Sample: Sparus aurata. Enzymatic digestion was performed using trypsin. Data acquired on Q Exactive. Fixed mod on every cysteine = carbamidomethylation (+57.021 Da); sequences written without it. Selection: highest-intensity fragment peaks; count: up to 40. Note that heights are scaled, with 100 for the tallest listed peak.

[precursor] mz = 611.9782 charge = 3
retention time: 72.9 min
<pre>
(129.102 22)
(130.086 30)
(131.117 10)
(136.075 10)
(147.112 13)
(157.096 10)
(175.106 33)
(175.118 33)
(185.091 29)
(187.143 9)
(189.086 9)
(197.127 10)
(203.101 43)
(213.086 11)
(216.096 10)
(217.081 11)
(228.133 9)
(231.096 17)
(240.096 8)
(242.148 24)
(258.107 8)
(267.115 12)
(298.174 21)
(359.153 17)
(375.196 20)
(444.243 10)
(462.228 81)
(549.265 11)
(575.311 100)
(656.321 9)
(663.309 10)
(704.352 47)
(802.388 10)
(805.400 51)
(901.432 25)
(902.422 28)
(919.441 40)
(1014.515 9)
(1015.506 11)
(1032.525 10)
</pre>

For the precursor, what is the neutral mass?
1832.913 Da = 3 × (m/z − 1.00728).

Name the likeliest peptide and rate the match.
TTLQTEQLNTELSAER - very strong, 99%

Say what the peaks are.
* 575.31 = y5
* 462.23 = y4
* 805.40 = y7
* 704.35 = y6
* 203.10 = b2
* 919.44 = y8
* 175.12 = y1
* 175.11 = a2
* 185.09 = b2-H2O
* 902.42 = y8-NH3
* 901.43 = y8-H2O
* 242.15 = internal LQ
* 298.17 = b3-H2O
* 375.20 = y3
* 359.15 = internal QTE
* 231.10 = internal TE
* 213.09 = internal TE-H2O
* 1015.51 = y9-NH3
* 444.24 = b4
* 216.10 = internal NT
* 1032.53 = y9
* 802.39 = b7
* 1014.52 = y9-H2O
* 228.13 = internal LN
* 656.32 = b6-H2O
* 240.10 = internal EQ-H2O
* 258.11 = internal EQ

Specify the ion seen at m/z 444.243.
Ion: b4. m/z: 444.243. Corresponds to the first 4 residues (TTLQ), charge 1+.

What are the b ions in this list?
b2, b4 and b7.